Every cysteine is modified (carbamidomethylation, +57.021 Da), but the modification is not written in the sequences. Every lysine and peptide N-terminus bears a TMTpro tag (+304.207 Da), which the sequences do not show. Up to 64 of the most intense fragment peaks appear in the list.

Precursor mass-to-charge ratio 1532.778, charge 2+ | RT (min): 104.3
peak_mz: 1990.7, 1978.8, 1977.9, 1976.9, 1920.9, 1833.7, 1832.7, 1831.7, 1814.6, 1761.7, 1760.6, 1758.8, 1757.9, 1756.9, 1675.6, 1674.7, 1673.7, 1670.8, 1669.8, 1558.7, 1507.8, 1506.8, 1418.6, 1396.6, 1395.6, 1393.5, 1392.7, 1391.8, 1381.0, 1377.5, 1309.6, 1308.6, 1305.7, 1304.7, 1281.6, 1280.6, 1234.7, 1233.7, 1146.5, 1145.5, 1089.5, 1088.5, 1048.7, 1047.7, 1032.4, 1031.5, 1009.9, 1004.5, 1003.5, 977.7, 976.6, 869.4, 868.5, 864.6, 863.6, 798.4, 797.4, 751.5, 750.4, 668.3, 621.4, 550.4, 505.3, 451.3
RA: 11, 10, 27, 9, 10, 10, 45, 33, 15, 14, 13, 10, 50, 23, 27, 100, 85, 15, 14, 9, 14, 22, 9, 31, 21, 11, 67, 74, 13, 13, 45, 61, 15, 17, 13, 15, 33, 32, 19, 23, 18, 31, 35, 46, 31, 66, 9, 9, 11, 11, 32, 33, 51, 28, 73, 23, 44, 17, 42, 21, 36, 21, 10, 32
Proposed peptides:
  EAYEAYGGYSYDSAWAIIEAVK [99%]
Formula: C130[13C]14H208N26[15N]4O43
Theoretical neutral mass: 3063.5363 Da
Backbone bonds with an ion: 20 of 21
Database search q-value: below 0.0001
Peak assignments: {"y(1)": 451.3, "b(2)": 505.3, "y(2)": 550.4, "y(3)": 621.4, "b(3)": 668.3, "y(4)": 750.4, "y(4) isotope": 751.5, "b(4)": 797.4, "b(4) isotope": 798.4, "y(5)": 863.6, "y(5) isotope": 864.6, "b(5)": 868.5, "b(5) isotope": 869.4, "y(6)": 976.6, "y(6) isotope": 977.7, "a(6)": 1003.5, "b(6)": 1031.5, "b(6) isotope": 1032.4, "y(7)": 1047.7, "y(7) isotope": 1048.7, "b(7)": 1088.5, "b(7) isotope": 1089.5, "b(8)": 1145.5, "b(8) isotope": 1146.5, "y(8)": 1233.7, "y(20)^2 or a(9)": 1280.6, "y(9)": 1304.7, "y(9) isotope": 1305.7, "b(9)": 1308.6, "b(9) isotope": 1309.6, "b(10)-H2O": 1377.5, "y(10)": 1391.8, "y(10) isotope": 1392.7, "b(10)": 1395.6, "y(11)": 1506.8, "y(11) isotope": 1507.8, "b(11)": 1558.7, "y(12)": 1669.8, "y(12) isotope": 1670.8, "b(12)": 1673.7, "b(12) isotope": 1674.7, "y(13)": 1756.9, "b(13)": 1760.6, "b(13) isotope": 1761.7, "b(14)": 1831.7, "b(14) isotope": 1832.7, "y(15)": 1976.9}

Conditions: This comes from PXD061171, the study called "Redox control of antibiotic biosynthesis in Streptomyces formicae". Sample from Streptomyces formicae. Conditions of this sample: material: whole-cell biomass; medium: SFM agar; time: 5 days growth. The sample was digested using trypsin. Acquisition details: instrument Orbitrap Eclipse, fragmentation CID. Fragment m/z values are accurate only to about 0.5.